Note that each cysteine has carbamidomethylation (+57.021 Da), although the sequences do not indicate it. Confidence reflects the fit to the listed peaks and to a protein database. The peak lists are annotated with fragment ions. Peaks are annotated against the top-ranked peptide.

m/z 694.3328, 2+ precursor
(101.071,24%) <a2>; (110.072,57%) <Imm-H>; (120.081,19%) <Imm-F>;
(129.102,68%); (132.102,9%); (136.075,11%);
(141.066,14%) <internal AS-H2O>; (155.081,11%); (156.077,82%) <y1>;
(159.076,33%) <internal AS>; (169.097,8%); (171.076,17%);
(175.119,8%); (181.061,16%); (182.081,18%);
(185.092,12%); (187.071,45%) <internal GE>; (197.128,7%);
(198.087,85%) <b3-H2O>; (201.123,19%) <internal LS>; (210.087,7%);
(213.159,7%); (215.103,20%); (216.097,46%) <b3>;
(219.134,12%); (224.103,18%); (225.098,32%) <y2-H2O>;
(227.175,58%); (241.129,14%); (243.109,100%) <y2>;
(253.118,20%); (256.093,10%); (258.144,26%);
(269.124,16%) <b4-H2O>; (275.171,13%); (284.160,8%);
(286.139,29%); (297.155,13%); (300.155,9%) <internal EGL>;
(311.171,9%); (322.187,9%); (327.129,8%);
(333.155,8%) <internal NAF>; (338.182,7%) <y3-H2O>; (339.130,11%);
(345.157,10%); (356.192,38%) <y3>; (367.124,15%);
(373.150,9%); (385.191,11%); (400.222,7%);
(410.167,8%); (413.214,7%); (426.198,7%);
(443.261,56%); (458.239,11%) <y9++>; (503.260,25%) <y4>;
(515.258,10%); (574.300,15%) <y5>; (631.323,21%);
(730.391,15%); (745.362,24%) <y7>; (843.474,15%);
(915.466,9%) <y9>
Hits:
1. GASAGEGLGNAFLSH, 99%
Chemical formula: C59H90N18O21 | Share of listed intensity explained: 52% | Bond coverage: 8 of 14 | Protein match: Obg-like ATPase 1 (OLA1, P38219) | Peptide ends: one end was not made by the enzyme | Order not shown by the fragments: G1-S3, A4-E6, G7-L8, G9-N10

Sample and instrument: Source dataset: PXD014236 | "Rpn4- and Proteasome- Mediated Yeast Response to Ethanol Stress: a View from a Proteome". Source species: Saccharomyces cerevisiae. Baker's yeast strains (wild type, RPN4 deletion, and reduced-proteasome PRE1 promoter mutant) were exposed briefly to ethanol. The proteomes were compared to see how the ubiquitin-proteasome system and Rpn4 shape the ethanol stress response. Sample conditions: medium: YPD. Digested with trypsin. Instrument = Q Exactive HF.